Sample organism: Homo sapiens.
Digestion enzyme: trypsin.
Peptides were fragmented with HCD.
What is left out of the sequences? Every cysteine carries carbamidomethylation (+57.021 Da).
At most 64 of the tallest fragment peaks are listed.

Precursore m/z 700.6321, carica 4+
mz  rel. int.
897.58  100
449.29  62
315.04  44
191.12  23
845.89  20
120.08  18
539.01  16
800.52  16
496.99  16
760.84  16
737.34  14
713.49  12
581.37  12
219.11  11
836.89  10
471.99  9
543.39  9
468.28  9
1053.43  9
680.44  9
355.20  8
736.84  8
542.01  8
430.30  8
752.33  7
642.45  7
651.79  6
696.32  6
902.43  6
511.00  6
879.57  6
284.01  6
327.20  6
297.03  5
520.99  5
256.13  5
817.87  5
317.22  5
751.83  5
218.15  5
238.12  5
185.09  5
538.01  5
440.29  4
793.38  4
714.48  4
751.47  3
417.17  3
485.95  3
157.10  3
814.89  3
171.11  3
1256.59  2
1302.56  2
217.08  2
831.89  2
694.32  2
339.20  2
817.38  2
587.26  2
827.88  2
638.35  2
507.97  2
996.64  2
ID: AFSEADM[Oxidation]ERPLQELGLVPSAVLIVAK 99%
Modifications: oxidation on M7
Formula: C125H207N31O39S
Share of listed intensity explained: 66%
Bond coverage: 15 of 25
Protein: UBX domain-containing protein 1 (UBXN1, Q04323)
Location: 268-293
Species: Homo sapiens
Measured neutral mass: 2798.499 Da
Peak annotations: 218.15 y2 +AK, 317.22 y3 +V, 430.30 y4 +I, 543.39 y5 +L, 642.45 y6 +V, 713.49 y7 +A, 800.52 y8 +S, 897.58 y9 +P, 449.29 y9++, 996.64 y10 +V, 219.11 b2 +AF, 1053.43 b9, 696.32 b12++ +PLQ, 760.84 b13++ +E, 817.38 b14++ +L, 845.89 b15++ +G, 902.43 b16++ +L, 879.57 y9-H2O, 440.29 y9-H2O++, 417.17 b4-H2O, 751.83 b13-H2O++, 752.33 b13-NH3++, 836.89 b15-H2O++, 191.12 a2, 157.10 PS-CO internal, 171.11 LG internal, 185.09 PS internal, 217.08 SE internal, 238.12 PSA-H2O internal, 256.13 PSA internal, 339.20 PLQ internal, 355.20 VPSA internal, 468.28 PSAVL internal, 638.35 PLQELG internal, 120.08 immonium F